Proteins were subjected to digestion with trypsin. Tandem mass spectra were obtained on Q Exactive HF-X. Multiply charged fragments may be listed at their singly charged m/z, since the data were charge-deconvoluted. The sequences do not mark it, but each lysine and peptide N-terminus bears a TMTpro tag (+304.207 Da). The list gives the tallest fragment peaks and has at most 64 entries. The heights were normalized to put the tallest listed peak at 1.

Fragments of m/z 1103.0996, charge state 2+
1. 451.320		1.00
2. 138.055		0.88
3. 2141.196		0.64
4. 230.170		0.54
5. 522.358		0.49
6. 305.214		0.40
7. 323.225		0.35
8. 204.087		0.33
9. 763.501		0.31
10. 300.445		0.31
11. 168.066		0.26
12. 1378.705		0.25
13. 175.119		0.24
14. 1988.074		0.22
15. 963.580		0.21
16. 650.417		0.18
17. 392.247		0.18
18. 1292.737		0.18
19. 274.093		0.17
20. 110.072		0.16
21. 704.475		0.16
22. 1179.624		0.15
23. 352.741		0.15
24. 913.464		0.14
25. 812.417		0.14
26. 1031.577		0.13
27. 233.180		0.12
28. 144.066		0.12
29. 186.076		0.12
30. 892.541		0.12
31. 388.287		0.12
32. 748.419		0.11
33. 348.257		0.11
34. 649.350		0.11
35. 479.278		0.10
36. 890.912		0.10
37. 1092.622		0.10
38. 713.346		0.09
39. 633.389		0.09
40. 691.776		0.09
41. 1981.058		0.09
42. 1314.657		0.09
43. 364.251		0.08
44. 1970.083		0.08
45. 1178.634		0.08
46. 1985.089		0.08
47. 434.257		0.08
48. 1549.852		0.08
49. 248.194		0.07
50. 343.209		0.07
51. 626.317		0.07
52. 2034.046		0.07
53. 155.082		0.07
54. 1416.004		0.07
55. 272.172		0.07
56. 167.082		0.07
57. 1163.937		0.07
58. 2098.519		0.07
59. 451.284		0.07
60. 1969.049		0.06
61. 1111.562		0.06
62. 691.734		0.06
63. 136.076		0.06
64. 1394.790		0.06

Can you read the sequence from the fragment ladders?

The precursor's neutral mass is 2204.185 Da, given m/z 1103.0996 and charge 2+.

y-ion series, C-terminus onward, starting at 19.018 (water plus a proton):
y1 451.320: +432.302 = K(+304.21)
y2 522.358: +71.038 = A
y3 650.417: +128.059 = Q
y4 763.501: +113.084 = L/I
y5 892.541: +129.040 = E
y6 963.580: +71.039 = A
y7 1092.622: +129.042 = E
y9 1292.737: +200.115 = possibly L/I + S, or T + V (order not shown)
Interval from the last y ion to the full peptide (MH+): 912.45 = a gap, not read here

b series, reading in from the N-terminus, initial value a proton (1.007):
b1 392.247: +391.240 = S with the terminal +304.21
b2 479.278: +87.031 = S
b3 626.317: +147.039 = M(+15.99)
b4 713.346: +87.029 = S
b5 812.417: +99.071 = V
b6 913.464: +101.047 = T

Partial sequence: SSM[Oxidation]SVT[200.115]EAELQAK. L stands for leucine or isoleucine, which have the same mass.

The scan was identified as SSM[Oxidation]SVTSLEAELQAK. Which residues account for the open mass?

- SL: calculated 200.116, observed 200.115
Calculated mass 2204.186 Da; observed 2204.185 Da.

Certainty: near certain
Fragment matches:
tag ion 305.214
a1 364.251
b1 392.247
a2 451.284
y1 451.320
b2 479.278
y2 522.358
b3 626.317
y3-NH3 633.389
b4-CH4SO 649.350
y3 650.417
b4 713.346
b5-CH4SO 748.419
y4 763.501
b5 812.417
y5 892.541
b6 913.464
y6 963.580
y7 1092.622
y9 1292.737
b11-CH4SO 1378.705